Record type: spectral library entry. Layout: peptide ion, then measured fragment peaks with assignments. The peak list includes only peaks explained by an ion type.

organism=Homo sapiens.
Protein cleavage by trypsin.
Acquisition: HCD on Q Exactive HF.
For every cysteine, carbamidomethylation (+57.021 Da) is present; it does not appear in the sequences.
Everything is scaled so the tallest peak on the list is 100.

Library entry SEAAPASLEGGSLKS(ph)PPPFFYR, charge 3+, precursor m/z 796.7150
120.081 5 imm F
141.103 5 internal AP-CO
169.097 5 internal AP
175.119 7 y(1)
189.087 32 a(2)
217.082 70 b(2)
256.129 4 internal PAS
270.108 5 b(3)-H2O
288.119 100 b(3)
331.162 9 a(4)
338.182 4 y(2)
341.146 4 b(4)-H2O
359.156 18 b(4)
462.243 4 y(7)++
729.373 4 y(5)
766.871 4 y(13)++
767.372 4 y(13)++ isotope
826.424 5 y(6)
831.391 3 y(14)++
923.479 53 y(7)
931.448 4 y(16)++
931.950 6 y(16)++ isotope
966.505 34 y(18)-H3PO4++
967.008 44 y(18)-H3PO4++ isotope
992.499 10 y(8)-H3PO4
1006.488 3 y(18)-H2O++
1006.990 6 y(18)-H2O++ isotope
1015.494 46 y(18)++
1015.996 72 y(18)++ isotope
1037.543 5 y(20)-H3PO4++
1038.042 10 y(20)-H3PO4++ isotope
1086.529 6 y(20)++
1090.475 5 y(8)
Est. probability: 0.99

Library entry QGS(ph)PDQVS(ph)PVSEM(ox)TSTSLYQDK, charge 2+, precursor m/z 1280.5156
147.113 28 y(1)
262.140 59 y(2)
353.086 20 b(3)
373.171 23 y(3)-NH3
390.198 67 y(3)
548.139 28 b(5)-NH3
553.262 94 y(4)
565.165 44 b(5)
666.345 38 y(5)
676.198 69 b(6)-NH3
694.316 56 b(7)-H3PO4
753.379 73 y(6)
775.266 48 b(7)-NH3
854.425 38 y(7)
861.313 27 b(8)-H3PO4
941.456 43 y(8)
1272.008 50 precursor-NH3++
1318.587 27 y(11)
1405.619 73 y(12)
1406.617 91 y(12) isotope
1601.732 53 y(14)
1602.742 100 y(14) isotope
1670.759 20 y(15)-H3PO4
Est. probability: 0.99